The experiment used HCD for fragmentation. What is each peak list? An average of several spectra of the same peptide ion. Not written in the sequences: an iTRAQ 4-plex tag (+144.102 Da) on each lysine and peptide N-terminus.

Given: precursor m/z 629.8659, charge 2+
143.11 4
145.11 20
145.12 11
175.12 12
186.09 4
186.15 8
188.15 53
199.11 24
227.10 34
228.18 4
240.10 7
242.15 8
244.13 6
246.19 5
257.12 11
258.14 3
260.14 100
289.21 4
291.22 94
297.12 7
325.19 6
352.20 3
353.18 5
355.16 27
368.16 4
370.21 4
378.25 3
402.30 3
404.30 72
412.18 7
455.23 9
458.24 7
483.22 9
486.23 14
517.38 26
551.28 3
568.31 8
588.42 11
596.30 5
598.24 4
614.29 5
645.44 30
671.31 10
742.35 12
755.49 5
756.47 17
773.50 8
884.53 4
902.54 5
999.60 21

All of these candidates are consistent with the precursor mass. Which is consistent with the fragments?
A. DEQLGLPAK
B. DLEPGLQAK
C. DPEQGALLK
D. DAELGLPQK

C, namely DPEQGALLK.

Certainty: very strong, 99%
Annotation: y1 (291.22); y2 (404.30); y3 (517.38); y4 (588.42); y5 (645.44); y6 (773.50); y7 (902.54); y8 (999.60); b1 (260.14); b3 (486.23); b4 (614.29); b5 (671.31); b6 (742.35); y6-NH3 (756.47); y7-H2O (884.53); a3 (458.24); internal QG (186.09); internal PE-CO (199.11); internal PE (227.10); internal GAL (242.15); internal QGA (257.12); internal PEQ (355.16); internal QGAL (370.21); internal PEQG (412.18); internal PEQGA (483.22); internal PEQGAL (596.30); tag ion (145.11)